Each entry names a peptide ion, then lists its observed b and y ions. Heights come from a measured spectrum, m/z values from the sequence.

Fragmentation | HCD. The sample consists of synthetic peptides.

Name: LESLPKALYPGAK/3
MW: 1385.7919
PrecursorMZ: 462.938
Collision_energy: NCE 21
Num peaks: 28
147.11 1 y1
186.62 2 y4++
218.15 1 y2
243.13 23 b2
268.15 1 y5++
275.17 1 y3
330.17 2 b3
334.70 1 b6++
360.21 1 y7++
370.22 1 b7++
372.22 6 y4
424.26 1 y8++
426.76 1 b8++
443.25 1 b4
472.78 23 y9++
508.29 1 b9++
529.32 3 y10++
535.29 4 y5
572.84 100 y11++
637.36 43 y12++
648.37 2 y6
668.40 1 b6
719.41 4 y7
739.43 1 b7
847.50 1 y8
852.52 2 b8
944.56 2 y9
1015.58 1 b9

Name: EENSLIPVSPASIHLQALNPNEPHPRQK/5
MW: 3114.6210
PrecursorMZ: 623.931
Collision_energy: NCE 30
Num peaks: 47
147.11 8 y1
259.09 12 b2
275.17 4 y2
333.20 4 y5++
373.14 12 b3
381.72 49 y6++
431.27 3 y3
446.24 3 y7++
460.17 20 b4
528.33 71 y4
547.97 3 y14+++
551.79 66 y9++
573.25 53 b5
593.65 15 y15+++
608.81 36 y10++
631.35 4 y16+++
660.36 14 y17+++
665.38 23 y5
684.04 22 y18+++
686.34 36 b6
700.87 16 y12++
716.39 89 y19+++
737.88 3 b14++
745.40 100 y20+++
762.44 81 y6
764.90 20 y13++
778.42 12 y21+++
783.39 7 b7
794.42 3 b15++
810.77 12 y22+++
821.44 28 y14++
889.97 38 y15++
891.48 22 y7
946.52 4 y16++
990.03 10 y17++
990.51 18 b27+++
1005.52 6 y8
1025.55 10 y18++
1074.08 20 y19++
1102.58 39 y9
1117.59 27 y20++
1167.13 3 y21++
1216.62 12 y10
1328.74 3 y24++
1329.70 6 y11
1400.74 6 y12
1528.80 4 y13

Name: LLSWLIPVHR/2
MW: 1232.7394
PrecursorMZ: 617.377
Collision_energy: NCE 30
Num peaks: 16
175.12 12 y1
227.18 30 b2
314.21 12 b3
411.25 2 y3
460.78 4 y7++
500.29 17 b4
504.29 12 y8++
508.30 100 y4
560.83 1 y9++
613.37 9 b5
621.38 54 y5
726.45 1 b6
734.47 54 y6
920.55 20 y7
1007.58 53 y8
1120.66 1 y9

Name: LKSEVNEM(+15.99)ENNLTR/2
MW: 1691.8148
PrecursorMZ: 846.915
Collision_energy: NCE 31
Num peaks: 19
175.12 23 y1
242.19 66 b2
276.17 18 y2
329.22 20 b3
389.25 13 y3
458.26 23 b4
503.29 19 y4
557.33 24 b5
617.34 29 y5
671.37 6 b6
746.38 32 y6
790.37 64 y13++
800.41 12 b7
893.41 36 y7
1022.46 42 y8
1136.50 100 y9
1235.57 40 y10
1364.61 17 y11
1451.64 83 y12

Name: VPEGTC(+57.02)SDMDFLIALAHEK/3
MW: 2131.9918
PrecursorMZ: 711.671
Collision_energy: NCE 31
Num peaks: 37
147.11 4 y1
197.13 7 b2
276.16 8 y2
299.17 2 y5++
326.17 4 b3
334.69 3 y6++
383.19 1 b4
391.23 11 y7++
413.21 29 y3
447.77 3 y8++
484.25 32 y4
521.31 2 y9++
578.82 1 y10++
597.34 37 y5
644.27 3 b6
668.37 100 y6
701.86 1 y12++
731.30 2 b7
745.37 1 y13++
781.46 75 y7
825.39 1 y14++
846.33 20 b8
875.91 1 y15++
894.54 22 y8
904.42 2 y16++
968.94 2 y17++
977.37 5 b9
1017.47 3 y18++
1041.61 7 y9
1092.40 47 b10
1156.64 4 y10
1239.47 24 b11
1287.68 2 y11
1352.55 10 b12
1402.70 1 y12
1489.74 1 y13
1536.67 1 b14

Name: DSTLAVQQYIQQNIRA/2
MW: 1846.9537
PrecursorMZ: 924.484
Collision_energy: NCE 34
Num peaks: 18
203.07 9 b2
246.16 48 y2
304.11 42 b3
359.24 22 y3
417.20 46 b4
473.28 43 y4
488.24 77 b5
587.30 20 b6
601.34 51 y5
631.34 3 y10++
715.36 5 b7
729.40 97 y6
842.48 67 y7
1005.55 85 y8
1133.61 84 y9
1261.66 100 y10
1360.73 48 y11
1431.77 26 y12

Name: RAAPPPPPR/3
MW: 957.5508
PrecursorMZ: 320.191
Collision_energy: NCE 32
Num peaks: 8
175.12 19 y1
228.15 5 b2
272.17 7 y2
299.18 100 b3
369.22 20 y3
396.24 8 b4
466.28 29 y4
563.33 3 y5

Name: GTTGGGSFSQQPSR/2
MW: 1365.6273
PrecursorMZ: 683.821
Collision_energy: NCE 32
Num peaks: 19
159.08 14 b2
175.12 10 y1
262.15 4 y2
317.15 2 b4
359.20 100 y3
374.17 3 b5
487.26 27 y4
525.75 4 y10++
554.26 8 y11++
604.79 14 y12++
615.32 16 y5
702.35 57 y6
849.42 39 y7
880.38 3 b10
936.45 26 y8
993.47 30 y9
1050.50 34 y10
1107.52 49 y11
1208.57 13 y12

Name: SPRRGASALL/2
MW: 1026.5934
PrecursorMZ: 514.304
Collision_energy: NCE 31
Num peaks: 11
132.10 65 y1
245.19 55 y2
313.18 8 b6++
356.70 20 b7++
392.21 54 b8++
422.26 10 y8++
448.76 100 b9++
470.79 18 y9++
497.29 13 b4
687.41 16 y7
783.42 10 b8

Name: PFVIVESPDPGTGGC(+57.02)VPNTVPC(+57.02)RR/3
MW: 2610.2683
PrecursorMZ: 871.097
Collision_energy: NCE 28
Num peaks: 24
175.12 1 y1
245.13 37 b2
246.13 5 y3++
294.66 1 y4++
344.20 43 b3
457.28 20 b4
500.26 2 y8++
556.35 8 b5
588.30 1 y4
685.39 6 b6
686.83 1 y12++
687.37 1 y5
772.42 5 b7
814.39 100 y15++
871.91 9 y16++
920.43 24 y17++
963.95 21 y18++
984.50 1 b9
1028.47 29 y19++
1078.00 30 y20++
1134.55 20 y21++
1184.08 12 y22++
1257.61 2 y23++
1258.61 2 y10

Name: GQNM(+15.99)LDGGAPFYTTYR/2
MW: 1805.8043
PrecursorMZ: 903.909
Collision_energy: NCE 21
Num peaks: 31
175.12 8 y1
186.09 5 b2
300.13 6 b3
338.18 7 y2
439.23 13 y3
447.17 15 b4
540.28 24 y4
560.25 13 b5
675.28 21 b6
703.34 13 y5
732.30 3 b7
754.35 3 y13++
789.32 6 b8
811.37 31 y14++
850.41 3 y6
860.36 40 b9
875.40 2 y15++
947.46 100 y7
957.41 1 b10
1018.50 12 y8
1075.52 10 y9
1104.48 4 b11
1132.54 34 y10
1247.57 33 y11
1267.54 6 b12
1360.65 14 y12
1368.59 3 b13
1469.64 1 b14
1507.69 3 y13
1621.73 2 y14
1632.70 2 b15

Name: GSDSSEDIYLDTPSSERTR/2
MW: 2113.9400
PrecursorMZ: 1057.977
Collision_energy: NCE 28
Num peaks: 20
175.12 2 y1
276.17 2 y2
347.12 1 b4
432.27 5 y3
563.19 2 b6
662.83 3 y11++
678.22 5 b7
719.37 84 y12++
776.88 9 y13++
791.31 14 b8
832.43 7 y7
928.44 80 y16++
933.47 100 y8
954.37 8 b9
985.95 6 y17++
1029.47 2 y18++
1048.50 9 y9
1067.45 3 b10
1161.59 2 y10
1182.48 32 b11